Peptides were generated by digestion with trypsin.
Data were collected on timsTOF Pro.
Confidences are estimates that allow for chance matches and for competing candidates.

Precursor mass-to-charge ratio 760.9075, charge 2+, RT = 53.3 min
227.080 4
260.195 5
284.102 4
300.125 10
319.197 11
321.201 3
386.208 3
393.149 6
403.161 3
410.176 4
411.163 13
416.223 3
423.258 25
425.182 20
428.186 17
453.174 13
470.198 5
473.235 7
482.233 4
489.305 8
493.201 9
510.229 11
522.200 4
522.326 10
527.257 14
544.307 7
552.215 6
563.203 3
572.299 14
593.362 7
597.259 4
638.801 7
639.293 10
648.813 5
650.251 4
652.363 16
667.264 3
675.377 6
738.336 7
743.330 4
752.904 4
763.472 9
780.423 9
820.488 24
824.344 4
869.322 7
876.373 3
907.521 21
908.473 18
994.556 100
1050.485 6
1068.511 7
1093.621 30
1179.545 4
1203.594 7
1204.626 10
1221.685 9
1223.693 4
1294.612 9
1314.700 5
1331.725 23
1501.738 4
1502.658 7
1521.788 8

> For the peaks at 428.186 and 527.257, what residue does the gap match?
The gap is 99.071, which matches valine (V), residue mass 99.068.

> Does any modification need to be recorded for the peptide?
Modifications to report: none.

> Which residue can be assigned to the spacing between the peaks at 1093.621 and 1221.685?
Gap 128.064: glutamine (Q), residue mass 128.059.

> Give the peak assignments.
260.195 y2; 423.258 y3; 522.326 y4; 593.362 y5; 763.472 y7; 820.488 y8; 907.521 y9; 994.556 y10; 1093.621 y11; 1221.685 y12; 675.377 y13^2+; 300.125 b3; 428.186 b4; 527.257 b5; 1331.725 y13-H2O; 410.176 b4-H2O; 411.163 b4-NH3; 510.229 b5-NH3; 597.259 b6-NH3

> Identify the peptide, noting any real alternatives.
GNQQVSSGGLAVYLK (prob. 0.99)

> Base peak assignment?
Peak m/z 994.556 -> y10: the last 10 residues (SSGGLAVYLK), charge 1+.

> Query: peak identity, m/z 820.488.
That peak, m/z 820.488, is y8: the last 8 residues (GGLAVYLK), charge 1+.

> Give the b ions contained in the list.
b3, b4 and b5.